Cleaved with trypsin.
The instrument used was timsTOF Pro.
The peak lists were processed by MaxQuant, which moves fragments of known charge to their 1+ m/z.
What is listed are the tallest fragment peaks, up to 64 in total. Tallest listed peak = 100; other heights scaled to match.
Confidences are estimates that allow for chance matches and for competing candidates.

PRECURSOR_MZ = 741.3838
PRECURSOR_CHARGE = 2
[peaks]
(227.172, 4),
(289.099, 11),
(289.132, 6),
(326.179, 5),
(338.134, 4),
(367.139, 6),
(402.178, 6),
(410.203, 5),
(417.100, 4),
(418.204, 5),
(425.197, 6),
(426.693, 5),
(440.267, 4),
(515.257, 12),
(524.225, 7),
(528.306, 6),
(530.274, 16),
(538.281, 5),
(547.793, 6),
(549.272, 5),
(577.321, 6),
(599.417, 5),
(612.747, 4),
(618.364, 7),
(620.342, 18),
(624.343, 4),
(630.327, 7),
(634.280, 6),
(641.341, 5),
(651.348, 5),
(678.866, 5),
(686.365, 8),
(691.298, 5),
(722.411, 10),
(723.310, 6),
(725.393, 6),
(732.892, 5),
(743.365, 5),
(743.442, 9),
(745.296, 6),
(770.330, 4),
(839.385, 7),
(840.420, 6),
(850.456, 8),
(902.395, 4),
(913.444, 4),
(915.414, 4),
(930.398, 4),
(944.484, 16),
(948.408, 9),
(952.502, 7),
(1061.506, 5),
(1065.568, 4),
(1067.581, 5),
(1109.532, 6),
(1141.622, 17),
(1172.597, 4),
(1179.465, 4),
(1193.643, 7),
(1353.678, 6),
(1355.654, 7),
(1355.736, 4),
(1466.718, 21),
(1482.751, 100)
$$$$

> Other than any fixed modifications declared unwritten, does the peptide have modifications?
Yes. To be listed: carbamidomethylation on C2.

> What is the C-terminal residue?
Lysine (K)

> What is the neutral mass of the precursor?
A neutral mass of 1480.753 Da follows from (m/z − 1.00728) × 2.

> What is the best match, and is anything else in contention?
KC[Carbamidomethyl]QILVSDIDYK
How sure: 99%
Alternatives: none close

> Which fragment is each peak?
b2+ 289.132, y3+ 425.197, b4+ 530.274, y4+ 538.281, y6-NH3+ 723.310, b6-NH3+ 725.393, b8+ 944.484, y8+ 952.502, y9+ 1065.568, b10+ 1172.597, y10+ 1193.643, y11+ 1353.678

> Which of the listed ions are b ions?
b2, b4, b8 and b10.

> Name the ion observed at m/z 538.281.
The ion observed at m/z 538.281 is y4+. It represents the last 4 residues (IDYK), charge 1+.

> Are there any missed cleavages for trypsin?
1, located after K1.

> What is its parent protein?
Nebulin (Neb, A0A571BF58), residues 3095 to 3106.